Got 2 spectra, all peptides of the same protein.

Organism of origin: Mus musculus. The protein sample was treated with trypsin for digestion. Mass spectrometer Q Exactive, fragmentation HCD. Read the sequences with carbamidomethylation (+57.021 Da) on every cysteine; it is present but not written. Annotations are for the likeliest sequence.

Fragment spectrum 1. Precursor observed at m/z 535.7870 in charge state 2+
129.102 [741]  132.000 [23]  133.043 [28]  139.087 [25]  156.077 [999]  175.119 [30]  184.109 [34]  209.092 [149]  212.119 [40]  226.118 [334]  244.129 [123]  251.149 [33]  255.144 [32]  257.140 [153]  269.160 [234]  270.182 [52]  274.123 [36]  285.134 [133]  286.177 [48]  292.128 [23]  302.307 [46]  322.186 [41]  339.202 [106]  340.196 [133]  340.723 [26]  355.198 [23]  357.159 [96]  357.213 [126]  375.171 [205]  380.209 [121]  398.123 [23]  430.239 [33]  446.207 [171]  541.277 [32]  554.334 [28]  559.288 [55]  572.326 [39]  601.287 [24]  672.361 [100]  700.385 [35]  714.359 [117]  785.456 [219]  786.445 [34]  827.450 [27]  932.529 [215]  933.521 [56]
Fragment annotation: 133.043 = imm(C(cam)), 156.077 = y1, 226.118 = b2-H2O, 244.129 = b2, 251.149 = y2-H2O, 269.160 = y2, 274.123 = internal LC, 286.177 = internal TLA, 322.186 = y3-H2O, 339.202 = b3-H2O, 340.196 = y3, 357.159 = internal LCT-H2O, 357.213 = b3, 375.171 = internal LCT, 446.207 = internal CTLA, 554.334 = y5, 714.359 = y6, 827.450 = y7
Potential peptides:
1. DKLCTLALH (very strong)

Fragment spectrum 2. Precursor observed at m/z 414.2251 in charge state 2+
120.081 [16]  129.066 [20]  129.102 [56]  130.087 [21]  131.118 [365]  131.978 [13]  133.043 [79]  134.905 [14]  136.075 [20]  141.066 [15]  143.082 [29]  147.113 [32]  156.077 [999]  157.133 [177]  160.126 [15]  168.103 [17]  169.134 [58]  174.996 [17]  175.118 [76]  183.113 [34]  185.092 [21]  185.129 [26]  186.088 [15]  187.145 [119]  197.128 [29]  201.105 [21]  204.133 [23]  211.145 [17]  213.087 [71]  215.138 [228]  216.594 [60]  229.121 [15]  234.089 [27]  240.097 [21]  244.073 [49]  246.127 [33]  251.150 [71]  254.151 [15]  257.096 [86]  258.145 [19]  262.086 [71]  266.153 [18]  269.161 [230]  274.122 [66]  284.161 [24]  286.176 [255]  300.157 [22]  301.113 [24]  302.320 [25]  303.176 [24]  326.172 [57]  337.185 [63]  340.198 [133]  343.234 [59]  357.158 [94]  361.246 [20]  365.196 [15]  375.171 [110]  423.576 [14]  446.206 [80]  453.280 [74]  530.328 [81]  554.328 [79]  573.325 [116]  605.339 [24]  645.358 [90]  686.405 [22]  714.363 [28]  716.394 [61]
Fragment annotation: 133.043 = imm(C(cam)), 156.077 = y1, 246.127 = a2, 251.150 = y2-H2O, 269.161 = y2, 274.122 = b2, 286.176 = internal TLA, 340.198 = y3, 357.158 = b3-H2O, 375.171 = b3, 446.206 = internal CTLA, 453.280 = y4, 554.328 = y5, 714.363 = y6
Potential peptides:
1. LCTLALH (very strong)

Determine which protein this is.
Renin-1 (Ren1, P06281).

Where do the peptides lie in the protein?
DKLCTLALH (355-363), LCTLALH (357-363).

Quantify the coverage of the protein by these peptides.
9 of 402 amino acid residues (2%).